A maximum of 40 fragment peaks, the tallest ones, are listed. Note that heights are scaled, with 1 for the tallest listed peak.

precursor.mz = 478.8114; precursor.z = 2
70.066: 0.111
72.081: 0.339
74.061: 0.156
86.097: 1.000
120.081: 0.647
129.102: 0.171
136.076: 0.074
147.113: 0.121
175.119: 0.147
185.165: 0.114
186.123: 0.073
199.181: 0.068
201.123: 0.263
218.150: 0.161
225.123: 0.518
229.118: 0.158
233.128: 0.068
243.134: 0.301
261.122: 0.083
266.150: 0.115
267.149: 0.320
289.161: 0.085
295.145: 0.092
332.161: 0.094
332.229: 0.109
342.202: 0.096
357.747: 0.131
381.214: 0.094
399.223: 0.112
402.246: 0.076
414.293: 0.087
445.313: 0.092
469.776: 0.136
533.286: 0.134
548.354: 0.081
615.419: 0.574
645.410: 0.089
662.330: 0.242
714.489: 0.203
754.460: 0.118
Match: (+42.01)-SLVGILGKK
Confidence: very strong, 99%
Modifications: acetylation on the N-terminus
Elemental formula: C44H81N11O12
Monoisotopic mass: 955.6066 Da
Error: +1.7 ppm
Cleavages seen: 7 of 8
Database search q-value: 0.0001
Protein: Fatty acid-binding protein, muscle (PSYICH_LOCUS9855, A0A9P0D148)
Protein positions: 2-10
Organism: Psylliodes chrysocephalus
Observed mass: 955.608 Da
Peak identities: imm(V) at 72.081, imm(L/I) at 86.097, y1-H2O at 129.102, y1 at 147.113, internal GK at 186.123, b2-H2O at 225.123, b2 at 243.134, y3 at 332.229, b3 at 342.202, y7(2+) at 357.747, b4-H2O at 381.214, b4 at 399.223, y8(2+) at 414.293, y4 at 445.313, y6 at 615.419, y7 at 714.489

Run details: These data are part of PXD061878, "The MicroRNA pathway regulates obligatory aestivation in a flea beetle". Material from Psylliodes chrysocephalus was analysed. Whole bodies of four females pooled, urea/thiourea extraction, chloroform/methanol precipitation, trypsin digestion in RapiGest, C18 StageTip cleanup; nano-LC reversed phase on Q Exactive HF, data-dependent top-10 HCD, label-free quantification in MaxQuant. Conditions of this sample: material: whole body, adult females (pool of 4). Protein cleavage by trypsin. Fragmentation | HCD.